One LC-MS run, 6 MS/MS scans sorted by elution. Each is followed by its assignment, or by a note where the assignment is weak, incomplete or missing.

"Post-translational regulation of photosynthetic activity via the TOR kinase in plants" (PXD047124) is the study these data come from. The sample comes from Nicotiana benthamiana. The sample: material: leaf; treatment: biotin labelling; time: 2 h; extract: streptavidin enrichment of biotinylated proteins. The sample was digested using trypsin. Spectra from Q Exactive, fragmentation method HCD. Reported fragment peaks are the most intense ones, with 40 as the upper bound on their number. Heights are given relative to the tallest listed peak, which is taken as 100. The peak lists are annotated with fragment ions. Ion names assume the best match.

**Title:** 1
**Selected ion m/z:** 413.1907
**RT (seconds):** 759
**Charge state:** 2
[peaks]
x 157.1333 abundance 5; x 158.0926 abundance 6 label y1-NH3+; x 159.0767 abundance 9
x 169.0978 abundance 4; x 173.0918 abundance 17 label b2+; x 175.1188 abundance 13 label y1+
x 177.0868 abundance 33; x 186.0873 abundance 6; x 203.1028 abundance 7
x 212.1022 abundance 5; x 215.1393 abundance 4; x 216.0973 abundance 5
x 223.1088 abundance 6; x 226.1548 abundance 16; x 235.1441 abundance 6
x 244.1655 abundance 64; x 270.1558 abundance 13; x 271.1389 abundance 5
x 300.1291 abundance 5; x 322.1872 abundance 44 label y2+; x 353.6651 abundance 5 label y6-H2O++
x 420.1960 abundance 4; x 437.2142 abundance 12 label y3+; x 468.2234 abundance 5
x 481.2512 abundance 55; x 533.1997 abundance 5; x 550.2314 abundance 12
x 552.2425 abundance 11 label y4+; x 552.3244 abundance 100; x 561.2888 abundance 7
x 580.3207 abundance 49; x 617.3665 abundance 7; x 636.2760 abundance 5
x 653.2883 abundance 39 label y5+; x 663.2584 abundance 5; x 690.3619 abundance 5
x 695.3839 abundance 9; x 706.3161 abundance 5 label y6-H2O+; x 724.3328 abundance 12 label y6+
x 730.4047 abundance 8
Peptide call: TATDDFR
Match confidence: 0.98
Runners-up: none found
Modifications: none
Calculated mass: 824.3664 Da
Backbone bonds with an ion: 6 of 6
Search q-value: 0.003

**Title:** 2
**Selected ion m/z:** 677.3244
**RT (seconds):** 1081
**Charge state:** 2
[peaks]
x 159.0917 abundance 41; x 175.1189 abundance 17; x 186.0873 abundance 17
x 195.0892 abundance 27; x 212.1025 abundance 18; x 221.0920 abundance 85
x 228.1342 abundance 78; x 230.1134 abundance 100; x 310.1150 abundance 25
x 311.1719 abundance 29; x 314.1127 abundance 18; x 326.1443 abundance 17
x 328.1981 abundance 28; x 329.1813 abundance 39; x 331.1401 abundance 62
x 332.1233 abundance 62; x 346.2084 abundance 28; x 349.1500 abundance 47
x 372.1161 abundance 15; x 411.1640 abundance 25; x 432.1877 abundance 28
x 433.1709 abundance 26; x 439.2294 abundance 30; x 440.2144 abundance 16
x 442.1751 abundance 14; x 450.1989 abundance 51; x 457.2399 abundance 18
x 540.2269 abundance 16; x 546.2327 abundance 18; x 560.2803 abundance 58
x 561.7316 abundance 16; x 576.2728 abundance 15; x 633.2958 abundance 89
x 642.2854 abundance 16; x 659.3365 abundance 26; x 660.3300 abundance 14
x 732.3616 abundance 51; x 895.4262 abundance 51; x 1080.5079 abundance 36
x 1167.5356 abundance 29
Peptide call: not identified

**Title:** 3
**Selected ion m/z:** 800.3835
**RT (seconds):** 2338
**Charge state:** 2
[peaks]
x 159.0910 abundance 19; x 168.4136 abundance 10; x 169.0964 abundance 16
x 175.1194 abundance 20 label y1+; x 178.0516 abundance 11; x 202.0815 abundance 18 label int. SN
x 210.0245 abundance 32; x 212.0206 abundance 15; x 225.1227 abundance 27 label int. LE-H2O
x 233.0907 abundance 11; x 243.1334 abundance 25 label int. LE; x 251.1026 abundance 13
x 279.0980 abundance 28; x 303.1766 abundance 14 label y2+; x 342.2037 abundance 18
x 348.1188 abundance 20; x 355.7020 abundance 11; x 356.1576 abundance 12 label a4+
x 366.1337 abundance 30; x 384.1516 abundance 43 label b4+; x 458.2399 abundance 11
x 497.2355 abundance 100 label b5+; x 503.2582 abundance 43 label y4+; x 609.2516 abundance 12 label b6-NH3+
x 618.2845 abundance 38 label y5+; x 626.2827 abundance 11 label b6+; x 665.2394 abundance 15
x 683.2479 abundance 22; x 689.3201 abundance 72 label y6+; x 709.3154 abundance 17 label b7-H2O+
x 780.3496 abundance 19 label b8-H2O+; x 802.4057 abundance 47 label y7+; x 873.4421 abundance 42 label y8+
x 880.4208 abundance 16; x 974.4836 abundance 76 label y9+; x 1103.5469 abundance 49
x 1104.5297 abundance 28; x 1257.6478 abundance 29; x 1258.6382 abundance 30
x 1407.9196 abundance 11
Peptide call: (pyro)-QASNLETAIADAEQR
Match confidence: 0.99
Runners-up: none found
Modifications: cyclisation to pyroglutamate on the N-terminus
Calculated mass: 1598.7536 Da
Backbone bonds with an ion: 10 of 14
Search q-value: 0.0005

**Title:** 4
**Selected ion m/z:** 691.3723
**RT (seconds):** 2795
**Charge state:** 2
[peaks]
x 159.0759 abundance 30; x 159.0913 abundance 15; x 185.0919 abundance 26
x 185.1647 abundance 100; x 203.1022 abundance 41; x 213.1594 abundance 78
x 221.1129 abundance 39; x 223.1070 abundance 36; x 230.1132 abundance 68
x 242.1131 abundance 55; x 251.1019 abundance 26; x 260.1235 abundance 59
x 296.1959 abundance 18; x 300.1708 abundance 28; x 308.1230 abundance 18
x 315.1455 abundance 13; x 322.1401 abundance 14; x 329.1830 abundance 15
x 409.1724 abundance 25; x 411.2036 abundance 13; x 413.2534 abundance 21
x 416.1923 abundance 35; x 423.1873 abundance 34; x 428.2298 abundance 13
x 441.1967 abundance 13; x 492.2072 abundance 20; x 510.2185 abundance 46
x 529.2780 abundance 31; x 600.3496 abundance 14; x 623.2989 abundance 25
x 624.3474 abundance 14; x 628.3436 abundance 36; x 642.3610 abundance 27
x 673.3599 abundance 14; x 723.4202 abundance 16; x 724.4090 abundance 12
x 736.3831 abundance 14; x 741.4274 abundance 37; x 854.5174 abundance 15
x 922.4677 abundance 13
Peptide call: no reliable match

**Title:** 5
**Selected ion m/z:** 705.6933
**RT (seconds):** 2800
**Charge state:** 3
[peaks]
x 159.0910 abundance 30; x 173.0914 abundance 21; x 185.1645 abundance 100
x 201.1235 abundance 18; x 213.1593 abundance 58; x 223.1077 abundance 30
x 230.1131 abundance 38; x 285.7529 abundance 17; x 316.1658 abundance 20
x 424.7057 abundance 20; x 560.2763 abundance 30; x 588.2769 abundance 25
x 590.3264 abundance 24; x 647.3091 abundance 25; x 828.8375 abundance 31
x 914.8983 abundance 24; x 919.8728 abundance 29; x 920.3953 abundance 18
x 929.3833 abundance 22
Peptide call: not identified

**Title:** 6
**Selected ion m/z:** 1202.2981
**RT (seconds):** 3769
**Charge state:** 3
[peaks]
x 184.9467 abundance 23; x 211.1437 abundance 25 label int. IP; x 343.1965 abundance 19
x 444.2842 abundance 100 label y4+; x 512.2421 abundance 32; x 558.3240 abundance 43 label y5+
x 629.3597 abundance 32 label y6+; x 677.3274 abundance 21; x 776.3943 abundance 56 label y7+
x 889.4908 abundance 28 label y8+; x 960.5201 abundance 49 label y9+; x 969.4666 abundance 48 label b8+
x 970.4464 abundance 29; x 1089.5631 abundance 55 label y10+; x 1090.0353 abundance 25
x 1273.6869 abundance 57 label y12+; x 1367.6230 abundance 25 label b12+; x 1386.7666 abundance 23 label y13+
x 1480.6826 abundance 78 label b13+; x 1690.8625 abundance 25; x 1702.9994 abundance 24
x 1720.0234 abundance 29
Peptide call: ELLSSYEFPGDEIPIISGSALLALEALM(ox)ANPSIK
Match confidence: 0.90
Runners-up: none found
Modifications: oxidation on M28
Calculated mass: 3603.8634 Da
Backbone bonds with an ion: 12 of 33
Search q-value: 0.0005